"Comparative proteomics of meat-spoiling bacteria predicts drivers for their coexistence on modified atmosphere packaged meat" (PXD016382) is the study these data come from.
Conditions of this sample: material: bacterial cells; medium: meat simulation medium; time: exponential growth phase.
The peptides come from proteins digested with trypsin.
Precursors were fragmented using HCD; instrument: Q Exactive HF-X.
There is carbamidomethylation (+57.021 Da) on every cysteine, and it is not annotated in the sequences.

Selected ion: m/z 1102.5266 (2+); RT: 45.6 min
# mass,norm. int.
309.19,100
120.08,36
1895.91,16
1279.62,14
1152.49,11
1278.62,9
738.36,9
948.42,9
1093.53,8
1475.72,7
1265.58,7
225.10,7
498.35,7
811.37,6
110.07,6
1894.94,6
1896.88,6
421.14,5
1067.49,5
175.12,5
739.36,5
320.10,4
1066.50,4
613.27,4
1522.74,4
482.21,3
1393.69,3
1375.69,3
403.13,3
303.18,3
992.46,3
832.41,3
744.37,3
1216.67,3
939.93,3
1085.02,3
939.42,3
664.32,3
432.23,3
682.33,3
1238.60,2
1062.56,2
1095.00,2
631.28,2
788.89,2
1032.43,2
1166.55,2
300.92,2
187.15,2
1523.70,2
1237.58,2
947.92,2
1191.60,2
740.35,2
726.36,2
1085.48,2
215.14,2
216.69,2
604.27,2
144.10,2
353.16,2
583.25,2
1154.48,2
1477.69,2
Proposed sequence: HSQETVEW[Oxidation]ENGETYPLIR
Confidence in the match: 85%
Other candidates: none close
PTMs: oxidation on W8
Monoisotopic mass: 2203.0182 Da
Protein match: Large ribosomal subunit protein bL31B (rpmE2, A0A2R7ZVL2)
Neutral mass: 2203.039 Da
Order not shown by the fragments: H1-S2, N10-Y14, P15-I17
Fragment ions: [(110.07, "immonium H"), (175.12, "y1"), (225.10, "b2"), (353.16, "b3"), (482.21, "b4"), (498.35, "y4"), (583.25, "b5"), (664.32, "b6-H2O"), (682.33, "b6"), (811.37, "b7"), (1062.56, "y9"), (1093.53, "precursor-H2O++"), (1191.60, "y10"), (1375.69, "y11-H2O"), (1393.69, "y11"), (1522.74, "y12")]